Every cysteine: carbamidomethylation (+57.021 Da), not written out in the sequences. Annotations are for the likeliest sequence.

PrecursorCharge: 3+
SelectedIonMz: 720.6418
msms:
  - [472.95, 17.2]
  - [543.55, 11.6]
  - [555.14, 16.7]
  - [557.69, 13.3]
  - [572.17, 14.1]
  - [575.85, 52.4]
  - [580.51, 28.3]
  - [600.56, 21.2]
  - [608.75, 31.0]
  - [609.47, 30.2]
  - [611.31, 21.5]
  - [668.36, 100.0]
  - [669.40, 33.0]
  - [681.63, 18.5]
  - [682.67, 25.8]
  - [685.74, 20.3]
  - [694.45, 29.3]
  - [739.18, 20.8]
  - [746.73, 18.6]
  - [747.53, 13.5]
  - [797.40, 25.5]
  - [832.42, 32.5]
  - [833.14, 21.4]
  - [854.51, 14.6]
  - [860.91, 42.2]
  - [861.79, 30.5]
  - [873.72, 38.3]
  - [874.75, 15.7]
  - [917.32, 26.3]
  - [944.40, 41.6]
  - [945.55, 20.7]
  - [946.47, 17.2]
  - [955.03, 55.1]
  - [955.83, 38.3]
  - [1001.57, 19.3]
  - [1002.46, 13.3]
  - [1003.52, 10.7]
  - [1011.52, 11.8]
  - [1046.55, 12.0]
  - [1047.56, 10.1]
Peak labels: none
Call: unidentified

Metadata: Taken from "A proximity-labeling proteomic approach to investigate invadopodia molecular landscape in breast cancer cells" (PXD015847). Sample origin: Homo sapiens. Sample conditions: strain: MDA-MB-231; material: cells; extract: avidin pulldown of biotinylated proteins. Cleavage enzyme: trypsin. Mass spectrometer used: LTQ Orbitrap Velos. Fragment m/z values are accurate only to about 0.5.